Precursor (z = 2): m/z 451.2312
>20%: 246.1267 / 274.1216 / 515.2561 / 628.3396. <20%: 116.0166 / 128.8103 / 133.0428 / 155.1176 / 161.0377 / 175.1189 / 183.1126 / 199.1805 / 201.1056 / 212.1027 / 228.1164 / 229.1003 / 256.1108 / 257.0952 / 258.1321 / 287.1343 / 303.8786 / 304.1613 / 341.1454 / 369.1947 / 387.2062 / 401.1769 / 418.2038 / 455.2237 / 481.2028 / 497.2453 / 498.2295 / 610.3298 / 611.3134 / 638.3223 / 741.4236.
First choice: C(cam)IIPNER
Certainty: 99%
Modified residues: carbamidomethylation on C1
Molecular formula: C37H64N12O12S
Monoisotopic mass: 900.4487 Da
Backbone bonds with an ion: 6 of 6
Protein's organism: Homo sapiens
Neutral mass: 900.448 Da
Residues the ladder does not order: none
Explained peaks:
133.0428	a1
175.1189	y1
212.1027	internal-PN
246.1267	a2
256.1108	b2-H2O
258.1321	y4^2
274.1216	b2
287.1343	y2-NH3
304.1613	y2
341.1454	internal-PNE
369.1947	b3-H2O
387.2062	b3
401.1769	y3-NH3
418.2038	y3
497.2453	y4-H2O
498.2295	y4-NH3
515.2561	y4
610.3298	y5-H2O
611.3134	y5-NH3
628.3396	y5
741.4236	y6

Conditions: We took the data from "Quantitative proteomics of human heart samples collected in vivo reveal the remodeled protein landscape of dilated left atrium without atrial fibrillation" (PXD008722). Material from Homo sapiens was analysed. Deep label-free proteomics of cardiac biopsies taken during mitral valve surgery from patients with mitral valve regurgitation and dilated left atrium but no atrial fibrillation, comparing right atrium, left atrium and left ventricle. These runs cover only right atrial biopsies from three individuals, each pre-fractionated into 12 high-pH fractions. Digestion protease: trypsin. Tandem mass spectra were obtained on Q Exactive by means of HCD fragmentation.